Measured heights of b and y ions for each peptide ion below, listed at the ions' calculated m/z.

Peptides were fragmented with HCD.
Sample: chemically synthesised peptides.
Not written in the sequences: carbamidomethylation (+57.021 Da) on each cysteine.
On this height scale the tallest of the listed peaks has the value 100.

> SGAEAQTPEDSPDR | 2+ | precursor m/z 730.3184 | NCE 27
145.061 3 b2
175.119 5 y1
216.098 14 b3
345.140 19 b4
387.199 7 y3
416.178 17 b5
474.231 12 y4
544.236 12 b6
589.258 3 y5
645.284 20 b7
718.300 4 y6
815.353 100 y7
916.401 63 y8
1044.459 28 y9
1115.496 32 y10

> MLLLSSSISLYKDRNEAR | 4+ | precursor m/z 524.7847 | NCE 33
175.119 5 y1
245.132 28 b2
246.156 12 y2
323.175 2 y5^2
358.216 8 b3
380.688 1 y6^2
388.876 1 y9^3
417.886 3 y10^3
444.736 2 y7^2
455.581 2 y11^3
471.300 1 b4
484.592 2 y12^3
489.242 1 y4
513.602 5 y13^3
526.268 8 y8^2
542.613 9 y14^3
580.308 6 y15^3
582.810 8 y9^2
618.002 2 y16^3
626.326 41 y10^2
645.343 5 y5
682.868 13 y11^2
726.384 20 y12^2
726.394 20 b13^2
769.900 32 y13^2
813.416 100 y14^2
869.958 26 y15^2
926.500 2 y16^2

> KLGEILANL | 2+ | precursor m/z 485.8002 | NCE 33
132.102 36 y1
242.186 5 b2
246.145 28 y2
299.208 2 b3
317.182 4 y3
327.713 4 b6^2
363.231 1 b7^2
428.250 17 b4
430.266 1 y4
541.334 100 b5
654.419 86 b6
725.456 51 b7
839.499 28 b8